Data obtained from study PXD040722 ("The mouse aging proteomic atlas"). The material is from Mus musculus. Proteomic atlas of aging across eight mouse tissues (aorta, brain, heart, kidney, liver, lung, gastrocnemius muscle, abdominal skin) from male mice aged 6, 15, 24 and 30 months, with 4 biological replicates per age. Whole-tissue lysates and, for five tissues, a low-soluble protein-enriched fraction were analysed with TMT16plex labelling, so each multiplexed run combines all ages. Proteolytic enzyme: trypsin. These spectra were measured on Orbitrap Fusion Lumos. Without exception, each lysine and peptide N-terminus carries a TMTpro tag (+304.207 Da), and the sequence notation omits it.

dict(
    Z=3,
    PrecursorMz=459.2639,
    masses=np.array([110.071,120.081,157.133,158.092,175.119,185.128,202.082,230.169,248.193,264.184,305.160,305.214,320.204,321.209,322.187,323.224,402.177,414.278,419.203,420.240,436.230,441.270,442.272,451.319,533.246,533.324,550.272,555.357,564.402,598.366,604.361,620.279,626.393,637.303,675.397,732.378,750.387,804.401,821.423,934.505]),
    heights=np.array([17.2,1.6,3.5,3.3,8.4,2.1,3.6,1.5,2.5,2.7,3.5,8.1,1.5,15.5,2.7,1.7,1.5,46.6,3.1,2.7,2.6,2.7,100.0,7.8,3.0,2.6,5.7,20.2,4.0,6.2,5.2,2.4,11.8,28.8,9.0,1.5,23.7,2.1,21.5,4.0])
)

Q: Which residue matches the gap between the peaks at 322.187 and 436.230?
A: Observed 114.043, residue mass 114.043, matched to asparagine (N).

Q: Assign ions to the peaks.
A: b1 at 442.27 | a1 at 414.28 | y5 at 637.30 | y6 at 750.39 | y7 at 821.42 | b2 at 555.36 | immonium H at 110.07 | b3 at 626.39 | y1 at 175.12 | whole tag at 305.21 | y4 at 550.27 | y8 at 934.51 | internal SN at 202.08 | y2-NH3 at 305.16 | internal LA-CO at 157.13 | y1-NH3 at 158.09 | y3-NH3 at 419.20 | y4-NH3 at 533.25 | y2 at 322.19 | y3 at 436.23 | y5-NH3 at 620.28 | internal LA at 185.13 | y7-NH3 at 804.40 | immonium F at 120.08 | y6-H2O at 732.38

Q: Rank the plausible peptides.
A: HLALSNNFR
Certainty: 99%